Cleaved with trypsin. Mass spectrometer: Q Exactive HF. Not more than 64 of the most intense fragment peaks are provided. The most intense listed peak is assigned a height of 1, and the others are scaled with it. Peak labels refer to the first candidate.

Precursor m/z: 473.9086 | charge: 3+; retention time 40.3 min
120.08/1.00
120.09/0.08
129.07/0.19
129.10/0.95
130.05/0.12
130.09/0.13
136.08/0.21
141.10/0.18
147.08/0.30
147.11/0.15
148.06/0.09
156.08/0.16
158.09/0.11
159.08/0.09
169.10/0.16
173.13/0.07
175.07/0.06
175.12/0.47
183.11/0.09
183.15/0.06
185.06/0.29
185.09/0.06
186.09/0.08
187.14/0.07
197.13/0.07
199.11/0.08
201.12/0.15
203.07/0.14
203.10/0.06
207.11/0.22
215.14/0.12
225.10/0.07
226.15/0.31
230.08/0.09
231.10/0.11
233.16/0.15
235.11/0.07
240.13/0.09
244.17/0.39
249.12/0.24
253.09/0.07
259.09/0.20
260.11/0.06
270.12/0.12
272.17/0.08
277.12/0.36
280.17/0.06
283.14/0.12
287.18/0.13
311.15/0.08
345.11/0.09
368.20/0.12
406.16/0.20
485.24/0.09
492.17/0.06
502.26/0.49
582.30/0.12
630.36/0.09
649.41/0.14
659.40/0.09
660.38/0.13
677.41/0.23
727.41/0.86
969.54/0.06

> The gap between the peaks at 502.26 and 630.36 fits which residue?
The distance between the peaks is 128.10, which fits the residue mass of lysine (K), 128.09.

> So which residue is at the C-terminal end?
Residue: arginine (R).

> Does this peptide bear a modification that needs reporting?
No, none to report.

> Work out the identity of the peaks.
120.08 (imm. F); 147.08 (a(2)); 158.09 (y(1)-NH3); 175.07 (b(2)); 175.12 (y(1)); 406.16 (FEE internal); 485.24 (y(4)-NH3); 502.26 (y(4)); 630.36 (y(5)); 727.41 (y(6)); 969.54 (y(8))

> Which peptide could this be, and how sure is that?
SSFEEIPKPTER, 99%

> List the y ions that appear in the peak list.
y1, y4, y5, y6 and y8.